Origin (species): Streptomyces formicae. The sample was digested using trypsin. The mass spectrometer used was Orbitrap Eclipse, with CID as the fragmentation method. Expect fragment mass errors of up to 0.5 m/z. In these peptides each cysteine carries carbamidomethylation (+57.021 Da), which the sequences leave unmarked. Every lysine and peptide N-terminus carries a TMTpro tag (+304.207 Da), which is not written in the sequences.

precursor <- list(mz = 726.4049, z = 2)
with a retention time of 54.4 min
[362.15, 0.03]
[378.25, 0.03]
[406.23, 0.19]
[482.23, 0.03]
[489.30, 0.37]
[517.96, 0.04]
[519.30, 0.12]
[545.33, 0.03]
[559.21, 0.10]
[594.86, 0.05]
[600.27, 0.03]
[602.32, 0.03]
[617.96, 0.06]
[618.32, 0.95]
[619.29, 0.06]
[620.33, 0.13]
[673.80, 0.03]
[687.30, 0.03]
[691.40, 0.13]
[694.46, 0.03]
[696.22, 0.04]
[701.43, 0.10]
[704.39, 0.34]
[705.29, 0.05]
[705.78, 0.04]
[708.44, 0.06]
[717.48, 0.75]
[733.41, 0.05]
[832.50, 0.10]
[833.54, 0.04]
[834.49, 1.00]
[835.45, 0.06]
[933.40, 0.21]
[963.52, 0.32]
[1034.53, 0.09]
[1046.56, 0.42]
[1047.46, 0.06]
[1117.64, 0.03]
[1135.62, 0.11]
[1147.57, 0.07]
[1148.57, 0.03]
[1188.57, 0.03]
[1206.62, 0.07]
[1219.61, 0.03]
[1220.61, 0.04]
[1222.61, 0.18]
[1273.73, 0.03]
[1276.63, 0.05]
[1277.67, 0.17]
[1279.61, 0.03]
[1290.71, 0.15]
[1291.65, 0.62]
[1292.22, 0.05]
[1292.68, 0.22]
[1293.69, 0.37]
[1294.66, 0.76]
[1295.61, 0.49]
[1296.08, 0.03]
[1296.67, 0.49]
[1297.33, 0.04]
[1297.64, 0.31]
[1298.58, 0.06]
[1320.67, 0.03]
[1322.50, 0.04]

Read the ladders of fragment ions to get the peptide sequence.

Neutral mass 1450.795 Da (precursor m/z 726.4049, 2+).

y ladder, read from the C-terminal end, beginning with water plus a proton (19.018):
y(n) 489.30: +470.28 = a gap of unknown composition
y(n) 618.32: +129.02 = E
y(n) 733.41: +115.09 = D
y(n) 832.50: +99.09 = V
y(n) 933.40: +100.90 = T
y(n) 1046.56: +113.16 = L/I
Last y ion to whole peptide (MH+): 405.24 = T with the terminal +304.21

b series, read from the N-terminus, beginning at a proton (1.007):
b1 406.23: +405.22 = T with the terminal +304.21
b2 519.30: +113.07 = L/I
b3 620.33: +101.03 = T
b5 834.49: +214.16 = perhaps D + V, or L/I + T (order unknown)
b6 963.52: +129.03 = E
b7 1034.53: +71.01 = A
b8 1135.62: +101.09 = T
b9 1206.62: +71.00 = A
b10 1277.67: +71.05 = A
End of the b ladder to MH+ - H2O: 156.12 = R

matched_peptide = TLTVDEATAAR; calculated_mass = 1450.795 Da. The masses do not tell L from I, so that choice is not read from the ladders.

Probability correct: 99%
Explained peaks:
a1	378.25
b1	406.23
y5	489.30
b2	519.30
y6-H2O	600.27
b3-H2O	602.32
y6	618.32
y6 isotope	619.29
b3	620.33
a4	691.40
b4-H2O	701.43
precursor-H2O 2+	717.48
y7	733.41
y8	832.50
y8 isotope	833.54
b5	834.49
b5 isotope	835.45
y9	933.40
b6	963.52
b7	1034.53
y10	1046.56
y10 isotope	1047.46
b8-H2O	1117.64
b8	1135.62
b9-H2O	1188.57
b9	1206.62
b10	1277.67